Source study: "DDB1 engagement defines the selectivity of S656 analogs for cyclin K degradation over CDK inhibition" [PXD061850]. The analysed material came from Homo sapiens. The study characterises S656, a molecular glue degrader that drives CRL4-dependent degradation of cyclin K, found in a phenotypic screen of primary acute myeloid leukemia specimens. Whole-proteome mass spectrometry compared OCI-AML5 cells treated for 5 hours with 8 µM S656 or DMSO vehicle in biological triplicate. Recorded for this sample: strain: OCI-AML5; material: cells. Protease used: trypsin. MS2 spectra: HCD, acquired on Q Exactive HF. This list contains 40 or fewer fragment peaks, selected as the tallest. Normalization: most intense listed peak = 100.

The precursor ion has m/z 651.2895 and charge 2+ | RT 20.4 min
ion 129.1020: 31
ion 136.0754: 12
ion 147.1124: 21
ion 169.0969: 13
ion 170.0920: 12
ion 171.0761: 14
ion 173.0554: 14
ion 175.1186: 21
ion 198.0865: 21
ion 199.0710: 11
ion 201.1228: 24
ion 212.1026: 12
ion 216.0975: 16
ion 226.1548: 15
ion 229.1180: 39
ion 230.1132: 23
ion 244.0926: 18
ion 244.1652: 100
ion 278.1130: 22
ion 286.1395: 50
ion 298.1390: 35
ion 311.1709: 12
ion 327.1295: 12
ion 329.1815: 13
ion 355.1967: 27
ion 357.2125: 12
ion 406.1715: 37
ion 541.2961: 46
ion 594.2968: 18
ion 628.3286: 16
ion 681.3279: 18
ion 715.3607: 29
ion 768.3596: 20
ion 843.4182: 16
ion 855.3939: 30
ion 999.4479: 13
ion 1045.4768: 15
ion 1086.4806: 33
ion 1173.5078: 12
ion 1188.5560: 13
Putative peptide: QSSGSSSSGFGASR, probability 0.99
Modified residues: none | Theoretical neutral mass: 1300.5644 Da | Bonds covered: 8 of 13 | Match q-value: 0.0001 | Neutral mass: 1300.564 Da | Residues whose order the peaks leave open: G4-S5, G9-S13
Fragment matches:
ion	m/z
y12	1086.4806
y9	855.3939
b2-H2O	198.0865
y1	175.1186
y8	768.3596
y6	594.2968
y7	681.3279
b2	216.0975
y11	999.4479
y13	1173.5078
b2-NH3	199.0710
Likely also present: IDGATQSSPAEPK (2+), giving y1 147.1124, b2 229.1180, y2 244.1652, b3 286.1395, y5 541.2961, y6 628.3286, y7 715.3607, y8 843.4182